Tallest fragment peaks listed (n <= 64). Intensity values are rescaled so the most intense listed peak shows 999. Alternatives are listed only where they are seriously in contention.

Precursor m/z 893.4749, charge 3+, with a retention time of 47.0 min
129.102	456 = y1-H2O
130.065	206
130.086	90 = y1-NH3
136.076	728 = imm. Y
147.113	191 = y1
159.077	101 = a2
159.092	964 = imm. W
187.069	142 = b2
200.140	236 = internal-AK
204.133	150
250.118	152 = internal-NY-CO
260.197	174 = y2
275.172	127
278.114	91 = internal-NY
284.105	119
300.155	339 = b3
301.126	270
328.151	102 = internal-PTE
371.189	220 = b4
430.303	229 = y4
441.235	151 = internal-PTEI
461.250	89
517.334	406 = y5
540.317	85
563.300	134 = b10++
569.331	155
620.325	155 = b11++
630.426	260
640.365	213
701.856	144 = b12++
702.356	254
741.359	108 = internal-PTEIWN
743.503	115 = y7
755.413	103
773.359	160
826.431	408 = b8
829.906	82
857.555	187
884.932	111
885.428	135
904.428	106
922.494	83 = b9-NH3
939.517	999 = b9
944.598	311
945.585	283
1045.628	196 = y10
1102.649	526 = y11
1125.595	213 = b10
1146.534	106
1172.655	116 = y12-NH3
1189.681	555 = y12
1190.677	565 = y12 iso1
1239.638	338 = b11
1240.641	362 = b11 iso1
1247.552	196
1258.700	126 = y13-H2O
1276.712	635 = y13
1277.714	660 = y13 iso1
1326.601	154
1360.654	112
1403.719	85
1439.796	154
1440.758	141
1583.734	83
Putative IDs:
  DAIAKPTEIWNYSSGTSNLLSGLLK	secure
Chemical formula: C120H192N30O39
Theoretical neutral mass: 2677.3963 Da
Matched intensity: 72%
Cleavages seen: 16 of 24
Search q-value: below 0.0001
Taxon: Cellulophaga lytica
Observed mass: 2677.403 Da

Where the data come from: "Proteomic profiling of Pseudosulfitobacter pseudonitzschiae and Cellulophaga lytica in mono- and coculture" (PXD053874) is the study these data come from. The study covers Cellulophaga lytica and Pseudosulfitobacter pseudonitzschiae. Recorded for this sample: material: cells from agar colonies; medium: RMAR agar (1.2% agar). Protease used: trypsin. Setup: Orbitrap Exploris 480, HCD.